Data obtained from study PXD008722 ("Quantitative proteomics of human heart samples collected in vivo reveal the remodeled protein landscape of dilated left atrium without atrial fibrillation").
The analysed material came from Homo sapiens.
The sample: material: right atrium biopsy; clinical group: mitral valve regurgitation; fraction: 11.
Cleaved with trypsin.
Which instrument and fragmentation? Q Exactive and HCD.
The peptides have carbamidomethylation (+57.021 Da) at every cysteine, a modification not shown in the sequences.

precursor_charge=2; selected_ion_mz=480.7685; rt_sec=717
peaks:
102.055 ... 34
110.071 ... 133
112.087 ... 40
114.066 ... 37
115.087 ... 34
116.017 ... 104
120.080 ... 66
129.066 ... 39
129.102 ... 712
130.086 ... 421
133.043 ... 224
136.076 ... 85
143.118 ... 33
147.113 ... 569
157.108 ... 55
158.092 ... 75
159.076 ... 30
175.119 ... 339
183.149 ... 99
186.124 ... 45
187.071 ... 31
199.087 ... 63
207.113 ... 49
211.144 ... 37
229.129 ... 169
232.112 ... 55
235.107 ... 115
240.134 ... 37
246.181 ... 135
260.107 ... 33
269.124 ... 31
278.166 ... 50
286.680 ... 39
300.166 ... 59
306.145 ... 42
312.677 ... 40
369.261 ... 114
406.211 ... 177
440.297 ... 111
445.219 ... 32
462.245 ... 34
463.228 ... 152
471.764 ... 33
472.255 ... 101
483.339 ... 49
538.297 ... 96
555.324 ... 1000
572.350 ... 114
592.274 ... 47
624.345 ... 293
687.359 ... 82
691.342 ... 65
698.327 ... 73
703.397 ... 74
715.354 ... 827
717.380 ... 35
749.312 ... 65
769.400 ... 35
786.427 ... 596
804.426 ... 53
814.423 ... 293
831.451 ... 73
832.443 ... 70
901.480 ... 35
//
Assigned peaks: b5+ at 555.324, b6+ at 715.354, y1-H2O+ at 129.102, a7+ at 786.427, y1+ at 147.113, y1-NH3+ at 130.086, b7+ at 814.423, Imm-C(cam) at 133.043, y3+ at 406.211, y2+ at 246.181, b3+ at 369.261, b4+ at 440.297, parent-NH3++ at 472.255, b5-NH3+ at 538.297, a6+ at 687.359, b6-NH3+ at 698.327, y6+ at 691.342, int CV-CO at 232.112, y7+ at 804.426, b5++ at 278.166, y5+ at 592.274, Imm-R-NH3 at 112.087, parent-H2O++ at 471.764, int CV at 260.107, int AD at 187.071, int AD-CO at 159.076
Best candidate: RLVADCVK (near certain, 99%)
Modified residues: only the fixed ones | Chemical formula: C40H73N13O12S | Monoisotopic mass: 959.5222 Da | Mass error: +0.2 ppm | Explained intensity: 67% | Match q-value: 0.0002 | From protein: RAF proto-oncogene serine/threonine-protein kinase (RAF1, P04049) | Protein positions: 583-590 | Observed mass: 959.522 Da